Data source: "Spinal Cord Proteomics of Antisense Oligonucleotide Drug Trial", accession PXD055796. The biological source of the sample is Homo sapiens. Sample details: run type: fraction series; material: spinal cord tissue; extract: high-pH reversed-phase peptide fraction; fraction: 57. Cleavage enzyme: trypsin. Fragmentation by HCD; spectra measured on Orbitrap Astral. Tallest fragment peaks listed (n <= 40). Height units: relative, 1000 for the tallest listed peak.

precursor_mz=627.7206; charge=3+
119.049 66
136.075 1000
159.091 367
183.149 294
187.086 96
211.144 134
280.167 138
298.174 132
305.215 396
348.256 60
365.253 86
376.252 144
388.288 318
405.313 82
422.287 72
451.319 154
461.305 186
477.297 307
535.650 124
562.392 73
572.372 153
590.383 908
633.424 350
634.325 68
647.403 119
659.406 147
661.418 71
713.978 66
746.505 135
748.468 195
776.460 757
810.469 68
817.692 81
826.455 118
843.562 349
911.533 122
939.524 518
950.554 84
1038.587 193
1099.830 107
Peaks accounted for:
* 451.319 = y1+
* 633.424 = y3+
* 746.505 = y4+
* 843.562 = y5+
* 422.287 = y5++
* 376.252 = b1+
* 477.297 = b2+
* 590.383 = b3+
* 776.460 = b4+
* 939.524 = b5+
* 1038.587 = b6+
* 572.372 = b3-H2O+
* 348.256 = a1+
* 562.392 = a3+
* 748.468 = a4+
* 911.533 = a5+
* 183.149 = int. PL-CO
* 211.144 = int. PL
* 280.167 = int. PLS[Dehydrated]
* 136.075 = imm(Y)
* 159.091 = imm(W)
* 305.215 = tag ion
Top hit: [TMTpro]-ATLWYVPLS[Dehydrated]LK[TMTpro] (prob. 90%)
Formula: C80[13C]14H147N15[15N]4O20; Cleavages seen: 9 of 10; Neutral mass: 1880.140 Da; Residues the ladder does not order: S9-L10